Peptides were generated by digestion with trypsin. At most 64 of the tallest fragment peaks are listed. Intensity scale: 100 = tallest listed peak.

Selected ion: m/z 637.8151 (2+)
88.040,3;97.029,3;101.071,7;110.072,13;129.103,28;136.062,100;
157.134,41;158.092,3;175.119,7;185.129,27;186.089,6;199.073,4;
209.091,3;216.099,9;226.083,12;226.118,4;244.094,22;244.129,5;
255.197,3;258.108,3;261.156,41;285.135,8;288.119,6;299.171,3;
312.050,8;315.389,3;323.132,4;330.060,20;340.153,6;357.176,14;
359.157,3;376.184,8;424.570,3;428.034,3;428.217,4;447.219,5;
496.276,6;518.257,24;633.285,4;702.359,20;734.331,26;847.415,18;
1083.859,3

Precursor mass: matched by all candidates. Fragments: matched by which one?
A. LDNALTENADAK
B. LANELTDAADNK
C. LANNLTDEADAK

It's B: LANELTDAADNK. Series b and y, matched ions: 1 for A, 10 for B and 2 for C.

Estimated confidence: very strong
Peak identities: 88.040: imm(D), 129.103: y1-H2O, 157.134: a2, 185.129: b2, 244.129: y2-NH3, 258.108: DAA internal, 261.156: y2, 288.119: TDA internal, 299.171: b3, 357.176: NEL internal, 359.157: y3-NH3, 376.184: y3, 428.217: b4, 447.219: y4, 518.257: y5, 633.285: y6, 734.331: y7, 847.415: y8